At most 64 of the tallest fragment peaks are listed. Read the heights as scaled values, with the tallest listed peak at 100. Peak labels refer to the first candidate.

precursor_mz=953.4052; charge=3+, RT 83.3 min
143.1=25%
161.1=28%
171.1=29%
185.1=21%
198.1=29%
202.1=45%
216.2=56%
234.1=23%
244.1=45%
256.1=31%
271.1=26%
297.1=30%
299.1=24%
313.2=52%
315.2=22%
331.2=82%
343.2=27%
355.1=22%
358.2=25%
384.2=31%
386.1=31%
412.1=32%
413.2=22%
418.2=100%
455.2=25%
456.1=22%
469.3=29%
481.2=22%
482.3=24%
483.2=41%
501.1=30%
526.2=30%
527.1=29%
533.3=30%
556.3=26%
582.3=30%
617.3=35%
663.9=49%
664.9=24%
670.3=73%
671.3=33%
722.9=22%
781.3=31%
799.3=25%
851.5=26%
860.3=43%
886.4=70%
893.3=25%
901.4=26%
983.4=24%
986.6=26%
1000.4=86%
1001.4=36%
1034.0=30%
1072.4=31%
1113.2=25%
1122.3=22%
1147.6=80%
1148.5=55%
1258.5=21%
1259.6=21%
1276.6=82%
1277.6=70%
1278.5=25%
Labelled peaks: 234.1 -> y2 +SK | 331.2 -> y3 +P | 418.2 -> y4 +S | 533.3 -> y5 +D | 670.3 -> y6 +H | 799.3 -> y7 +E | 886.4 -> y8 +S | 1000.4 -> y9 +N | 1147.6 -> y10 +F | 1276.6 -> y11 +E | 617.3 -> b6 | 860.3 -> b9 +GDA | 983.4 -> y9-NH3 | 1258.5 -> y11-H2O | 1259.6 -> y11-NH3 | 901.4 -> y17-H3PO4^2+ | 1072.4 -> y21-H3PO4^2+ | 171.1 -> b2-H2O | 299.1 -> b3-H2O | 386.1 -> b4-H2O | 161.1 -> a2 | 501.1 -> b5-NH3 or y9^2+ | 781.3 -> y22^3+ or y7-H2O | 671.3 -> y6 iso1 | 1001.4 -> y9 iso1 | 1148.5 -> y10 iso1 | 1277.6 -> y11 iso1
Peptide call: TSQSNVGDAVGNADS[Phospho]VEFNSEHDSPSK (very high, 99%)
Mods: phosphorylation on S15
Formula: C112H173N34O52P
Explained intensity: 53%
Bond coverage: 12 of 26
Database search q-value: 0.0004
Source protein: Myo-inositol transporter 1 (ITR1, P30605)
Protein's organism: Saccharomyces cerevisiae
Observed mass: 2857.194 Da

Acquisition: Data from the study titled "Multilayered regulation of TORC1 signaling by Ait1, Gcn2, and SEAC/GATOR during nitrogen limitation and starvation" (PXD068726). The sample under study is from Saccharomyces cerevisiae. Enzyme: trypsin. Recorded on Orbitrap Fusion Lumos. The fragment scans are low resolution (about ±0.5 m/z).